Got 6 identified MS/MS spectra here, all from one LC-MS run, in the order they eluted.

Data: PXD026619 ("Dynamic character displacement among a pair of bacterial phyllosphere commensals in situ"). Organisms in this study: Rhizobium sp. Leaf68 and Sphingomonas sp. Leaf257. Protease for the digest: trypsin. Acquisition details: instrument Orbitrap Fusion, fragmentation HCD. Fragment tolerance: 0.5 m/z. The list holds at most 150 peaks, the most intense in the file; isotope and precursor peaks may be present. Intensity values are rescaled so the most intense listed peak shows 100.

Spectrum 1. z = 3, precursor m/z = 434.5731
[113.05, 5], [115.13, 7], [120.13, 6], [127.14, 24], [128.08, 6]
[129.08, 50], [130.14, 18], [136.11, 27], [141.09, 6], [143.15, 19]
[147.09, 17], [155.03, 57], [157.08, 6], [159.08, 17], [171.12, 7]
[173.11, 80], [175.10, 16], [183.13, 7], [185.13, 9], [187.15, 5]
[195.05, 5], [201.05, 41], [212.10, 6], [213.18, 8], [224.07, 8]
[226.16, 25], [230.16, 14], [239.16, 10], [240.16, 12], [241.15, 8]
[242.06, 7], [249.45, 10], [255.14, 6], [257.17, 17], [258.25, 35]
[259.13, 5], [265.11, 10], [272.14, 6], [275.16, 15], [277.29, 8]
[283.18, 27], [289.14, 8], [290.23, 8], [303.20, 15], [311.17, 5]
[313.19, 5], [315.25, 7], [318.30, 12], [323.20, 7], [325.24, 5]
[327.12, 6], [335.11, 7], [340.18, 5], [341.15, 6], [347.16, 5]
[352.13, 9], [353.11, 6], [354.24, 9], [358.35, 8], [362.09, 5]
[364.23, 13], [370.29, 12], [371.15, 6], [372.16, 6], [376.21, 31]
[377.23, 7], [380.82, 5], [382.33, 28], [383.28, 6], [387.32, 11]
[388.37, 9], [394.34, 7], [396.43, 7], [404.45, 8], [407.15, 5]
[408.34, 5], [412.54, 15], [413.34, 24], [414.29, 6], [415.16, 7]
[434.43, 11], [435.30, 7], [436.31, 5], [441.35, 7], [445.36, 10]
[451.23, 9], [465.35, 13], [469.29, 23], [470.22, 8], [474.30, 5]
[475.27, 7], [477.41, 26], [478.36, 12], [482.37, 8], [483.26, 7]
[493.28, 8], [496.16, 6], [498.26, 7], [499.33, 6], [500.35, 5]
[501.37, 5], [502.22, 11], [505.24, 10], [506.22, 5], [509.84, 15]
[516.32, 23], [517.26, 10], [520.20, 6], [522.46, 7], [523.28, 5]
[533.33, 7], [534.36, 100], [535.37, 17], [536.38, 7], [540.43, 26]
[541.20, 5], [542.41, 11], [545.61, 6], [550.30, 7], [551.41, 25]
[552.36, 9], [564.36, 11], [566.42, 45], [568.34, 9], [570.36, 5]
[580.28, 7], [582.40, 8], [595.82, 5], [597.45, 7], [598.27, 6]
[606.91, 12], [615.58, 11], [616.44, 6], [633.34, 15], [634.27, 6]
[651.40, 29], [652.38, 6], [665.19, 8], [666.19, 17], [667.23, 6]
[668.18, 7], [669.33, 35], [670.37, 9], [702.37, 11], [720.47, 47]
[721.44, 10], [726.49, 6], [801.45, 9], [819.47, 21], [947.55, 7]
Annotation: y1 (147.09) | y2 (275.16) | y3 (376.21) | y4 (477.41) | y5 (534.36) | y6 (633.34) | y7 (720.47) | y8 (819.47) | y9 (947.55) | y11++ (551.41) | b2 (201.05) | b3 (258.25) | b6 (582.40) | b7 (669.33) | b9++ (413.34) | y1-H2O (129.08) | y5-H2O (516.32) | b3-H2O (240.16) | a2 (173.11) | a3 (230.16) | b5-H2O or y9-H2O++ (465.35) | y3 M+1 (377.23) | y5-H2O M+1 (517.26) | y5 M+1 (535.37) | y6 M+1 (634.27) | b7 M+1 (670.37) | y7 M+1 (721.44)
Rank 1: AEGPKVSVGTTQK
Conf.: 0.99
Alternative assignments: none close

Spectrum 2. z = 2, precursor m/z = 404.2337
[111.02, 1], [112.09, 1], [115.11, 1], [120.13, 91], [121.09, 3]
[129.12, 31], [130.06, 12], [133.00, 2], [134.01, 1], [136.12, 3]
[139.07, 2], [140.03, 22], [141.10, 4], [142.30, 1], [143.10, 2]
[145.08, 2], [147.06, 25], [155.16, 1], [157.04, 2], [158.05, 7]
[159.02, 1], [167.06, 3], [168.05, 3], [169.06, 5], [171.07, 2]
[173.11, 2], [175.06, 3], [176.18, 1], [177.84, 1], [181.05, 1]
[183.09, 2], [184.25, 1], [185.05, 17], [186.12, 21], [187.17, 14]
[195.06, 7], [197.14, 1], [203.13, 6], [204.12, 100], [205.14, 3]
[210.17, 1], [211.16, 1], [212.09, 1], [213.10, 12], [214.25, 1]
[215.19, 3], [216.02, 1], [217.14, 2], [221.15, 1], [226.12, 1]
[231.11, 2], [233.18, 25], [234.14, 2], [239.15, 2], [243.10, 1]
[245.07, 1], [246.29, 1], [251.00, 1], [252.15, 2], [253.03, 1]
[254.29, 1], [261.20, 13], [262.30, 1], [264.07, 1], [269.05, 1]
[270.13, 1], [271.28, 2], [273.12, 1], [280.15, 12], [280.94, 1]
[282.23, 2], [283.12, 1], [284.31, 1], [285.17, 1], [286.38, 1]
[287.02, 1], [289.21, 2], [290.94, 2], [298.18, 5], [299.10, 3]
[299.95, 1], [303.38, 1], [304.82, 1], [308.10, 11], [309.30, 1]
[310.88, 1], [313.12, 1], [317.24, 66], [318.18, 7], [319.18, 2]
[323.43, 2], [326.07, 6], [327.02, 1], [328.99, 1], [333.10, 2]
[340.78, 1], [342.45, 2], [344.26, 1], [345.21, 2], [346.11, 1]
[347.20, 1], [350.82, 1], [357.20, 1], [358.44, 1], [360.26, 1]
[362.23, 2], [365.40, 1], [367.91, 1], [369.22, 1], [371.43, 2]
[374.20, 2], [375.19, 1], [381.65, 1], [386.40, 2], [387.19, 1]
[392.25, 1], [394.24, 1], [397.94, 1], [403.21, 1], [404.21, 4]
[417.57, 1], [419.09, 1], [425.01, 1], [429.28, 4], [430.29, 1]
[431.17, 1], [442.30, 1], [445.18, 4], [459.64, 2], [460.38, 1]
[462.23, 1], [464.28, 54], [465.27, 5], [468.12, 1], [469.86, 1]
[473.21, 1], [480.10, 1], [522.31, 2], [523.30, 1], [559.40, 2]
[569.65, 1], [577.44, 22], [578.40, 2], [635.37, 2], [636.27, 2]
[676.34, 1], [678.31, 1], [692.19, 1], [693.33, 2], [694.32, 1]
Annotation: y1 (147.06) | y2 (204.12) | y3 (317.24) | y4 (464.28) | y5 (577.44) | y5++ (289.21) | y1-H2O (129.12) | y2-H2O (186.12) | b2-H2O (213.10) | b3-H2O (326.07) | a2 (203.13) | imm F (120.13) | y4 M+1 (465.27) | y5 M+1 (578.40)
Rank 1: ETLFLGK
Conf.: 0.99
Alternative assignments: none close

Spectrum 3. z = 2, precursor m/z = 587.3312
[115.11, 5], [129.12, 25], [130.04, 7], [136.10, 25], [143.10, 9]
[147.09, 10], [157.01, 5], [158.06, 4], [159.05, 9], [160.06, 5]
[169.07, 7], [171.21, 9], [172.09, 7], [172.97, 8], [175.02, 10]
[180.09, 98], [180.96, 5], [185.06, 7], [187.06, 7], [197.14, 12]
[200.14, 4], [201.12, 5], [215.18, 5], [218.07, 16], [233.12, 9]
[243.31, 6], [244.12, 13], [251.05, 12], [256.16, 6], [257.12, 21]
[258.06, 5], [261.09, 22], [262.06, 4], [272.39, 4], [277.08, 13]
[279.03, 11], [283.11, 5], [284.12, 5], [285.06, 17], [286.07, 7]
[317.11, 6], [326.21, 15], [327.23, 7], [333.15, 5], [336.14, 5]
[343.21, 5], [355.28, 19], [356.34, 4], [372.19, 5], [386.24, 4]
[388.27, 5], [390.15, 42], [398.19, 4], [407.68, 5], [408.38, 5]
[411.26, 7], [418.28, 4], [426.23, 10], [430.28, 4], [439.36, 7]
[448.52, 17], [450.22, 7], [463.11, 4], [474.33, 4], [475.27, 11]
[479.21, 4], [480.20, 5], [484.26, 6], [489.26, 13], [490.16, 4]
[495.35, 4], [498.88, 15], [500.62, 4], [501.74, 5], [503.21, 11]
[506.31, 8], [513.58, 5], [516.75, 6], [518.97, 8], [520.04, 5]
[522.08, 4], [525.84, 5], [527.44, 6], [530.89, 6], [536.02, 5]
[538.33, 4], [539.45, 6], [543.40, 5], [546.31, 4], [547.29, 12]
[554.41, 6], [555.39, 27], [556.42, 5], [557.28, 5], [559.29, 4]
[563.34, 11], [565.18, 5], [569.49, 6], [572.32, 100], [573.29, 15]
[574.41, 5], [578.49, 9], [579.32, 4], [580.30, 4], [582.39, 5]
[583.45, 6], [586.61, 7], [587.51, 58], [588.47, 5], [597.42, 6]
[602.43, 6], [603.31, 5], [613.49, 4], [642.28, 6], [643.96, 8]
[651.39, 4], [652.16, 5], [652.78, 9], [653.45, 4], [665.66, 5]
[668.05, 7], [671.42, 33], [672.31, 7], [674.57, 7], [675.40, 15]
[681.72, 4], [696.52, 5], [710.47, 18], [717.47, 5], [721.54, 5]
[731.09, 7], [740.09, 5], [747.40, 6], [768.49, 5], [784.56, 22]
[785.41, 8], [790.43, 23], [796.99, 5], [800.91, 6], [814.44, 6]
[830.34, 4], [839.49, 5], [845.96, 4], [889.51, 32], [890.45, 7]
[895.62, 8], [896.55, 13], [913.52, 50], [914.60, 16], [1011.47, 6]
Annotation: y1 (147.09) | y2 (218.07) | y3 (317.11) | y4 (388.27) | y6 (572.32) | y7 (671.42) | y8 (784.56) | y9 (913.52) | b2 (261.09) | b3 (390.15) | b4 (503.21) | y1-H2O (129.12) | y2-H2O (200.14) | y2-NH3 (201.12) | b3-H2O (372.19) | a2 (233.12) | y5 or a4 (475.27) | precursor-H2O++ (578.49) | y6 M+1 (573.29) | y7 M+1 (672.31) | y8 M+1 (785.41) | y9 M+1 (914.60)
Rank 1: LM(ox)ELVPSAVAK
Conf.: 0.99
Alternative assignments: none close

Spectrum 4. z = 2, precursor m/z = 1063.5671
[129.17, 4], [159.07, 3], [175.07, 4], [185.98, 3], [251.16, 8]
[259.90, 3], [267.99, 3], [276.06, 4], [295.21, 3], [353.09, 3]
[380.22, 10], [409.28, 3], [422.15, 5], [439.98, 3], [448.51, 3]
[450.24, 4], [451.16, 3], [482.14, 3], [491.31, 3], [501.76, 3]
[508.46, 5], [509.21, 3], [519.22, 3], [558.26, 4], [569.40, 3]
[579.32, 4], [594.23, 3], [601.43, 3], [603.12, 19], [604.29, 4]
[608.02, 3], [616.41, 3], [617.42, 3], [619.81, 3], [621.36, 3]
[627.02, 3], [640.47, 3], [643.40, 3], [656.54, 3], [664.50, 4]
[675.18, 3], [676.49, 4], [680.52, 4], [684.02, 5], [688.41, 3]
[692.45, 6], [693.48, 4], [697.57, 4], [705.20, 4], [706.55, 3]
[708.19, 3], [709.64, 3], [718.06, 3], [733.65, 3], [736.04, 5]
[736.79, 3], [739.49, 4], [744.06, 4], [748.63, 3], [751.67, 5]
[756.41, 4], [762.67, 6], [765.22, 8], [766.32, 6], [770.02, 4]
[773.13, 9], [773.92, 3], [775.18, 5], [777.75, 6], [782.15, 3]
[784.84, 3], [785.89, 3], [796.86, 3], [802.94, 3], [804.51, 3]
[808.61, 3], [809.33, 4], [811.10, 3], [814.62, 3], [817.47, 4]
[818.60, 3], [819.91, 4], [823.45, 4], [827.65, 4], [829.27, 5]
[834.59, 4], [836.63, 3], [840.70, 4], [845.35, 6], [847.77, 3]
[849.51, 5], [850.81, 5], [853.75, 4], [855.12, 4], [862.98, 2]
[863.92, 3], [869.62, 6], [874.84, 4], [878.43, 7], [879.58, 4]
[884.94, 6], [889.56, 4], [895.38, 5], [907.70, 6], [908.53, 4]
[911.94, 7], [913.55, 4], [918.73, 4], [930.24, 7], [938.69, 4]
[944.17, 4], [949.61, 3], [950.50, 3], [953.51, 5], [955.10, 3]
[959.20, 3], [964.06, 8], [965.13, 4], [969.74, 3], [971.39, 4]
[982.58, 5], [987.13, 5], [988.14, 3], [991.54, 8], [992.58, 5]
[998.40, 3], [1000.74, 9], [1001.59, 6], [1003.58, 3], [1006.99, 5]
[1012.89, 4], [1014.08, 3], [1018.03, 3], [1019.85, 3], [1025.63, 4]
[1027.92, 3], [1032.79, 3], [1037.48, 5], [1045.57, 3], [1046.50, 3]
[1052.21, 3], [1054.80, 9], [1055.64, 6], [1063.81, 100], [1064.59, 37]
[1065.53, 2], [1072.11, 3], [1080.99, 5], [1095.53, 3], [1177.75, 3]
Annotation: y1 (175.07) | y6 (765.22) | y7 (878.43) | y8 (991.54) | y10 (1177.75) | y15++ (907.70) | y16++ (964.06) | b4 (450.24) | b5 (579.32) | b6 (692.45) | b8 (949.61) | b3-H2O (295.21) | b7-NH3 (804.51) | precursor-H2O++ (1054.80) | y7 M+1 (879.58) | y8 M+1 (992.58)
Rank 1: AKLHEIEQSVLIQEEGFR
Conf.: 0.99
Alternative assignments: none close

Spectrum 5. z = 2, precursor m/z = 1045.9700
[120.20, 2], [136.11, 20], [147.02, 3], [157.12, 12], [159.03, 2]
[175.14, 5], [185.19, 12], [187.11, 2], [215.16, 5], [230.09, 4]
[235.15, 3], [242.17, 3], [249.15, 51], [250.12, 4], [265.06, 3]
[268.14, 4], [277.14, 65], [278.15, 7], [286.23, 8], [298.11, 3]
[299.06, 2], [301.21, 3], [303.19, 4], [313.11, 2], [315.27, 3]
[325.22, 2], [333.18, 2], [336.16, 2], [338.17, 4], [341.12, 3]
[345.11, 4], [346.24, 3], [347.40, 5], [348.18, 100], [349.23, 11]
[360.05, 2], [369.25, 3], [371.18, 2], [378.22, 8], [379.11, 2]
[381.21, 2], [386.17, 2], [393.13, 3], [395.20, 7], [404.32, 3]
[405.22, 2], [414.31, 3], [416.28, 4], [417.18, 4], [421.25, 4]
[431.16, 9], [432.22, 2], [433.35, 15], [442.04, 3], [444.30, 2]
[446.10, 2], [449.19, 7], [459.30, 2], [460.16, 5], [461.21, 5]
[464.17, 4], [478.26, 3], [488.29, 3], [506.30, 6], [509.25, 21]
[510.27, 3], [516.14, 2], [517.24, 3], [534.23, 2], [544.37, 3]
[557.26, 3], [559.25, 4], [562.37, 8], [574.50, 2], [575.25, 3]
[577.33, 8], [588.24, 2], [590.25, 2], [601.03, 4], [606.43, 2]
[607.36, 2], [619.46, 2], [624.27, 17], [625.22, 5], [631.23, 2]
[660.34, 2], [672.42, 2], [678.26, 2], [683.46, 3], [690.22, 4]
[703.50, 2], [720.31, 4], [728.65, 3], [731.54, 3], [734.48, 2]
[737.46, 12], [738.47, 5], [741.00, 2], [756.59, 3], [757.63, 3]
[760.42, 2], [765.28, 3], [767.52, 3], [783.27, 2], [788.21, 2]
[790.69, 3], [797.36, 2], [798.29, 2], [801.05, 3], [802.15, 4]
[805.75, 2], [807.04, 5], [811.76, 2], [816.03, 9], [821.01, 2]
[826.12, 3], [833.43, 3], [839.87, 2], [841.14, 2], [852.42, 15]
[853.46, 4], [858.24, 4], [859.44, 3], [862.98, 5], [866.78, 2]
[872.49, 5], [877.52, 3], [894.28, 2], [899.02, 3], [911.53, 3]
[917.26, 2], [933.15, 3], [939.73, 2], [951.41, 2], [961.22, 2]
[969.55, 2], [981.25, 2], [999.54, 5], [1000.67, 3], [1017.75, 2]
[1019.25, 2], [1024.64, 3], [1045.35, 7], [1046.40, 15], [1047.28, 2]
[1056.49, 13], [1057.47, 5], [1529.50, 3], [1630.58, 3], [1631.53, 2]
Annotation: y1 (175.14) | y2 (338.17) | y3 (395.20) | y4 (509.25) | y5 (624.27) | y6 (737.46) | y7 (852.42) | y8 (999.54) | y9 (1056.49) | y15 (1630.58) | y15++ (816.03) | b2 (277.14) | b3 (348.18) | b4 (461.21) | b5 (562.37) | y1-H2O (157.12) | y3-NH3 (378.22) | y6-NH3 (720.31) | y10-H2O++ (577.33) | b5-H2O (544.37) | b7-H2O (672.42) | a2 (249.15) | a4 (433.35) | y3-NH3 M+1 (379.11) | y4 M+1 (510.27) | y5 M+1 (625.22) | y6 M+1 (738.47) | y7 M+1 (853.46) | y8 M+1 (1000.67) | y9 M+1 (1057.47) | y15 M+1 (1631.53)
Rank 1: YIAITGADDDGFDIDNGYR
Conf.: 0.99
Alternative assignments: none close

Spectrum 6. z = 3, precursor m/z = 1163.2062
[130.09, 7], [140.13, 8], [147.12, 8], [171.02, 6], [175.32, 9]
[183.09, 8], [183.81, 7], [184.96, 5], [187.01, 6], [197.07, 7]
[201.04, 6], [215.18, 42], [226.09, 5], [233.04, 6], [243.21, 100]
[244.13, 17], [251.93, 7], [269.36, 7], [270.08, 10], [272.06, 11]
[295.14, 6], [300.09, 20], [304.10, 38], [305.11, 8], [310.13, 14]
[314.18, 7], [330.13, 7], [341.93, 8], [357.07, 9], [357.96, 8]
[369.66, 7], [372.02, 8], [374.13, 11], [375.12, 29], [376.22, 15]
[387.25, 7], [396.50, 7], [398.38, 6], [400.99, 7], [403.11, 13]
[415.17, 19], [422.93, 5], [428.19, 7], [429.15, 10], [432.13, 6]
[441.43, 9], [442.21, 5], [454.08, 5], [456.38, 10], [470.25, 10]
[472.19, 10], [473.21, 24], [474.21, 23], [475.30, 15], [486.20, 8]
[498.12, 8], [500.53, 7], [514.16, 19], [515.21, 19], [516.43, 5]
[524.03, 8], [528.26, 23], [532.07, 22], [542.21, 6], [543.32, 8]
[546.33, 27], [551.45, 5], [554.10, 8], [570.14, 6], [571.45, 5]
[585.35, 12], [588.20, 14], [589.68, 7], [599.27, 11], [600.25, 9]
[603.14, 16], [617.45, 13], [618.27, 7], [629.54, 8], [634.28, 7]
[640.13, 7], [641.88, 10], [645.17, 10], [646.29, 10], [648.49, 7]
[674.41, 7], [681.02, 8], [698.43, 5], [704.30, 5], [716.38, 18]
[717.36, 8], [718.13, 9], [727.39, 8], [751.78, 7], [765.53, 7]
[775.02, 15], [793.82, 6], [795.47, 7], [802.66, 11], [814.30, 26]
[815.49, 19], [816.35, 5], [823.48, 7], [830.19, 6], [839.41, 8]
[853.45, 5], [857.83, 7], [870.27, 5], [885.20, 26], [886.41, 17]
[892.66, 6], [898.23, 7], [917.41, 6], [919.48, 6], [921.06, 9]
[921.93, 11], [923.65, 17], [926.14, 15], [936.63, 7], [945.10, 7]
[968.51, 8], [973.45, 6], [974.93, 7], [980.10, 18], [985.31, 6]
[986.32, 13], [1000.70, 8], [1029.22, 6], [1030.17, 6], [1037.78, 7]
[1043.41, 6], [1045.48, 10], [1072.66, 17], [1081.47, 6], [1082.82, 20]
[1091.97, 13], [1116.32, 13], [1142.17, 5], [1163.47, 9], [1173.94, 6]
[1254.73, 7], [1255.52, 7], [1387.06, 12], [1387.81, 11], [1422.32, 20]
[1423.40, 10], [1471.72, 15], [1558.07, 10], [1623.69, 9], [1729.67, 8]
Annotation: y1 (147.12) | y2 (310.13) | y3 (473.21) | y4 (588.20) | y6 (814.30) | y7 (885.20) | y15 (1729.67) | y18++ (1029.22) | y19++ (1072.66) | y20++ (1116.32) | y26++ (1387.06) | y27++ (1422.32) | y28++ (1471.72) | y30++ (1558.07) | y31++ (1623.69) | y31+++ (1082.82) | b2 (243.21) | b3 (374.13) | b5 (546.33) | b6 (645.17) | b7 (716.38) | y1-NH3 (130.09) | b5-H2O (528.26) | a2 (215.18)
Rank 1: IEMGDVAGGNAELSSVIDQMNASGQKAPEDYYK
Conf.: 0.99
Alternative assignments: none close